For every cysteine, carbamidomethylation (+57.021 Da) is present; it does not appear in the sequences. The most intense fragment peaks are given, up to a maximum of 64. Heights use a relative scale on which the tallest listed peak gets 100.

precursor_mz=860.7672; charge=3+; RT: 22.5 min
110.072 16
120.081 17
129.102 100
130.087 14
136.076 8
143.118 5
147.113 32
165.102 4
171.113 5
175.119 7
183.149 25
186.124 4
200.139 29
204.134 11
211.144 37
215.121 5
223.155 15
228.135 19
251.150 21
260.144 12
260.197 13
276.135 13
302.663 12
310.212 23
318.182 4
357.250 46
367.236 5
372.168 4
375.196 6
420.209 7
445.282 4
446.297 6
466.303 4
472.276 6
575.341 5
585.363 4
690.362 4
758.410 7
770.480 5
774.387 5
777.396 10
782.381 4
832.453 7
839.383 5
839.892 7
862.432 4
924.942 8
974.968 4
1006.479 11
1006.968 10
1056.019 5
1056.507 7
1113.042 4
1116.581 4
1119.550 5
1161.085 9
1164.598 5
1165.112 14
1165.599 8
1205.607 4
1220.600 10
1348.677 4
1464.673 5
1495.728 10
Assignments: 147.11 y1, 260.20 y2, 357.25 y3, 472.28 y4, 585.36 y5, 770.48 y7, 1205.61 y11, 1464.67 y14, 782.38 y15++, 839.89 y16++, 924.94 y18++, 1006.48 y19++, 1056.02 y20++, 1161.09 y22++, 774.39 y22+++, 260.14 b2, 129.10 y1-H2O, 130.09 y1-NH3, 310.21 int(PLV), 136.08 imm(Y)
Matches: {"MKPLVYGLDVGSDGCM(+15.99)AGKLDPIK": "very strong"}
Mods: oxidation on M16
Chemical formula: C112H186N28O35S3
Intensity explained: 44%
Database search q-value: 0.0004

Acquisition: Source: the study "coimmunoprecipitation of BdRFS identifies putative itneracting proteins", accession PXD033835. The sample was taken from Brachypodium distachyon. The study looks for proteins that interact with the Brachypodium distachyon Regulator of Stress and Flowering protein (BdRFS) in healthy leaf tissue. An N-terminally His-SUMO-tagged BdRFS, truncated by its first 45 residues to make it soluble, was used as bait for co-immunoprecipitation, and the eluted proteins were identified by LC-MS/MS. Conditions of this sample: material: leaf; health: healthy; extract: co-immunoprecipitation eluate, in-gel trypsin digest. Cleavage enzyme: trypsin. Fragmentation: HCD; instrument: Q Exactive HF.